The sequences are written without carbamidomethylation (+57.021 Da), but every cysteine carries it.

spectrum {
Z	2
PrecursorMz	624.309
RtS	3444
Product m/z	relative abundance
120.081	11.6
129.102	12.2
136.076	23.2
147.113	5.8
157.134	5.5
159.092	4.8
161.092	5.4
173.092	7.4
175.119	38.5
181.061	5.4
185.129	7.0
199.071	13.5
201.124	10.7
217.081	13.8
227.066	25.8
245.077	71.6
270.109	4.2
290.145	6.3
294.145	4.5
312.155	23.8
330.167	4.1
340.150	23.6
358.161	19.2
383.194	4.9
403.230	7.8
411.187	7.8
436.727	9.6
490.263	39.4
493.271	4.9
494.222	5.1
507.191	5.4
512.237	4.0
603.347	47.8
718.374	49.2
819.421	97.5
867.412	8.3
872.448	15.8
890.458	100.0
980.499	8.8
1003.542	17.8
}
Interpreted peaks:
175.119  y1
290.145  y2
403.230  y3
490.263  y4
603.347  y5
718.374  y6
819.421  y7
890.458  y8
1003.542  y9
245.077  b2
358.161  b3
872.448  y8-H2O
436.727  y8-H2O^2+
493.271  y9-H2O^2+
227.066  b2-H2O
340.150  b3-H2O
411.187  b4-H2O
512.237  b5-H2O
217.081  a2
330.167  a3
157.134  internal IA-CO
173.092  internal AT
185.129  internal IA
201.124  internal IS
What it could be:
- EDIATDISLDR, 0.99
Mods: none
Formula: C51H86N14O22
Theoretical neutral mass: 1246.6041 Da
Matched intensity: 81%
Bond coverage: 9 of 10
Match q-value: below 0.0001

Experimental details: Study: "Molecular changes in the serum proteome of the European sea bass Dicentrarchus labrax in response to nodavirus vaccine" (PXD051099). The sample under study is from Dicentrarchus labrax. Conditions of this sample: material: blood serum. Protein digestion was performed with trypsin. Acquired on Orbitrap Exploris 480.